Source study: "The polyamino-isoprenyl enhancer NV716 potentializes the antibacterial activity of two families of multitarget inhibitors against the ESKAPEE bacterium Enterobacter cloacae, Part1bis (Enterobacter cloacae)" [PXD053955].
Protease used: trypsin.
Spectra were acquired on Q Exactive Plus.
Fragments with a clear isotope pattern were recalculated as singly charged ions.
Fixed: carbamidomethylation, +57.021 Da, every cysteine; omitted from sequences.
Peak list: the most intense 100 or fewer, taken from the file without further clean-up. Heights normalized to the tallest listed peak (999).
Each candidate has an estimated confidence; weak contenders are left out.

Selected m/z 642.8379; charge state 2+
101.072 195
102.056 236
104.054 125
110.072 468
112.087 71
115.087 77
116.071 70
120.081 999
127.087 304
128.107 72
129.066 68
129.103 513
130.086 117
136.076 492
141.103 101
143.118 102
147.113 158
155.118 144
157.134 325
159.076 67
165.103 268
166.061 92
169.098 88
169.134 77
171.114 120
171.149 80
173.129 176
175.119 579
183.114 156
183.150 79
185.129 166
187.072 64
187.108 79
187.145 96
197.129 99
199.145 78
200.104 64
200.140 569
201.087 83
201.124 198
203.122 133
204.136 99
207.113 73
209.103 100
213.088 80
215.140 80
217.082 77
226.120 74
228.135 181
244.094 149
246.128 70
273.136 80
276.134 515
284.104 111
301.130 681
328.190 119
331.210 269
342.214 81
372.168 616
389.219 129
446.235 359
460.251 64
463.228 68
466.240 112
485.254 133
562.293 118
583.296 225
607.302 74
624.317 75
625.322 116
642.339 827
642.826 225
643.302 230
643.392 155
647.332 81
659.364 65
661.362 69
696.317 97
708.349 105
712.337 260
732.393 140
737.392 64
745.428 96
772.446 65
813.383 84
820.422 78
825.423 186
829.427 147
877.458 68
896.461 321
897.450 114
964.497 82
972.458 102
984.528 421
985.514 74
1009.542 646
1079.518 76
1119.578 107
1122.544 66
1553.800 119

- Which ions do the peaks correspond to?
  175.119 -> y1 +R | 331.210 -> y3 +GV | 446.235 -> y4 +N(deam) | 583.296 -> y5 +H | 712.337 -> y6 +E | 825.423 -> y7 +L | 896.461 -> y8 +A | 1009.542 -> y9 +L | 276.134 -> b2 +FQ | 389.219 -> b3 +L | 460.251 -> b4 +A | 101.072 -> imm Q | 102.056 -> imm E | 110.072 -> imm H | 112.087 -> imm R-NH3 | 120.081 -> imm F

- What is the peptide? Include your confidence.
  1. FQLALEHN(deam)GVR	99%

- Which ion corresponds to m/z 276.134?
  You are looking at b2 at m/z 276.134, which corresponds to the first 2 residues (FQ), charge 1+.

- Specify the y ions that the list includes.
  y1, y3, y4, y5, y6, y7, y8 and y9.

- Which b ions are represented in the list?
  b2, b3 and b4.

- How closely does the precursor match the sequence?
  Expected m/z 642.8384; deviation -0.8 ppm.